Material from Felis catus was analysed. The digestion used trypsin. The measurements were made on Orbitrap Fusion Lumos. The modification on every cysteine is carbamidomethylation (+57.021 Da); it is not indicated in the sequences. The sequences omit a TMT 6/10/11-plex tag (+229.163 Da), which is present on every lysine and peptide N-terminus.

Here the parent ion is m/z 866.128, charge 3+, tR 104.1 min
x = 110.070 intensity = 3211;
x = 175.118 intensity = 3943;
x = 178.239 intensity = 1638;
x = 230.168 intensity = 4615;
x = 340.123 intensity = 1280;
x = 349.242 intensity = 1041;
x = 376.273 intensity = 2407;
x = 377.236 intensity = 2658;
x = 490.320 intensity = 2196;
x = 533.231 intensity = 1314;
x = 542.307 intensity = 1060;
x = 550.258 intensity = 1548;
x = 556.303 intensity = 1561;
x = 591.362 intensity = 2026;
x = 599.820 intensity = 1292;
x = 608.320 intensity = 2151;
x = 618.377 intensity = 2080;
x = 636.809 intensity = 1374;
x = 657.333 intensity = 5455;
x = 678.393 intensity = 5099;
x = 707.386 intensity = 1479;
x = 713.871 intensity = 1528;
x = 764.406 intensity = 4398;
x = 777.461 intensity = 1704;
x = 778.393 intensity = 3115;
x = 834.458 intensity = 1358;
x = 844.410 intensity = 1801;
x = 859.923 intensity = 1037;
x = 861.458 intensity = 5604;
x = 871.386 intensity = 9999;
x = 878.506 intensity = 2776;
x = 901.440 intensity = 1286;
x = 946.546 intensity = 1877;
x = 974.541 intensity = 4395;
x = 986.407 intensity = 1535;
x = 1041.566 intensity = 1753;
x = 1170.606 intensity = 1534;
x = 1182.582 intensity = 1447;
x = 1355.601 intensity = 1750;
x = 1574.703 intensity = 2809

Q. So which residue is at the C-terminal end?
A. K (lysine).

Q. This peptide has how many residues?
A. A total of 20 residues.

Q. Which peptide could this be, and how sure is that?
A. GAYSVGPLHSDLEYTVSSQK
Assignment confidence: near certain, 99%
Next best: n/a

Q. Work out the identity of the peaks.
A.
| m/z | ion |
|---|---|
| 110.070 | immonium H |
| 230.168 | cleaved tag |
| 340.123 | int. HSD |
| 376.273 | y1+ |
| 550.258 | int. PLHSD |
| 556.303 | b9++ |
| 591.362 | y3+ |
| 599.820 | b10++ |
| 608.320 | b4+ |
| 657.333 | b11++ |
| 678.393 | y4+ |
| 707.386 | b5+ |
| 713.871 | b12++ |
| 764.406 | b6+ |
| 777.461 | y5+ |
| 778.393 | b13++ |
| 859.923 | b14++ |
| 861.458 | b7+ |
| 878.506 | y6+ |
| 901.440 | b15-H2O++ |
| 946.546 | a8+ |
| 974.541 | b8+ |
| 1041.566 | y7+ |
| 1170.606 | y8+ |

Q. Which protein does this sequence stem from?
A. Prealbumin-like fold domain-containing protein (A0ABI7XG29), residues 836 to 855; number of other genes with the same peptide: 8.

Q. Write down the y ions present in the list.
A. y1, y3, y4, y5, y6, y7 and y8.

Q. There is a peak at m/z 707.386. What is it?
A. You are looking at b5+ at m/z 707.386, which corresponds to the first 5 residues (GAYSV), charge 1+.